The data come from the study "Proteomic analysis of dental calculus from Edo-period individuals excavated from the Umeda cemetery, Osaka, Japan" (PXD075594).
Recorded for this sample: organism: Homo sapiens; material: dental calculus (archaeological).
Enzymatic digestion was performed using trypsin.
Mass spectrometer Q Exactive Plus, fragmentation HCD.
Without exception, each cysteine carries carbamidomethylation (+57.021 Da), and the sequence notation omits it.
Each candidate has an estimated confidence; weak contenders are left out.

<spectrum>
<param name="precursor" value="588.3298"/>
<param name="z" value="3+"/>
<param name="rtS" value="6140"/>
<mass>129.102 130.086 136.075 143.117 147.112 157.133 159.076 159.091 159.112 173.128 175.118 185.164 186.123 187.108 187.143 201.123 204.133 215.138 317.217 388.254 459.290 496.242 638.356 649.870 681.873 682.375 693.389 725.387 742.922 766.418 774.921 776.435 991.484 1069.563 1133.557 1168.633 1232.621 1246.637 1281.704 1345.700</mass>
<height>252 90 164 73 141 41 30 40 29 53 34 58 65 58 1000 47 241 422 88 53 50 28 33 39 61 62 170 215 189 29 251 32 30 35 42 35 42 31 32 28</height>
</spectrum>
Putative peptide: TLVSSSM[+15.9949]IDRVVAALGK (confidence 99%)
Calculated monoisotopic mass: 1761.9659 Da | Matched intensity: 80% | Cleavages seen: 9 of 16 | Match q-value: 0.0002 | Order not shown by the fragments: T1-L2, S6-V12
Peak annotations:
y(1)+ +K 147.112
y(2)+ +G 204.133
y(3)+ +L 317.217
y(3)++ 159.112
y(4)+ +A 388.254
y(5)+ +A 459.290
y(12)++ 638.356
y(13)++ +S 681.873
y(14)++ +S 725.387
y(15)++ +V 774.921
b(2)+ +TL 215.138
y(1)-H2O+ 129.102
y(1)-NH3+ 130.086
y(2)-H2O+ 186.123
y(2)-NH3+ 187.108
y(13)-NH3+ 1345.700
y(13)-CH4SO++ 649.870
y(14)-CH4SO++ 693.389
y(15)-CH4SO++ 742.922
a(2)+ 187.143
y(13)++ iso1 682.375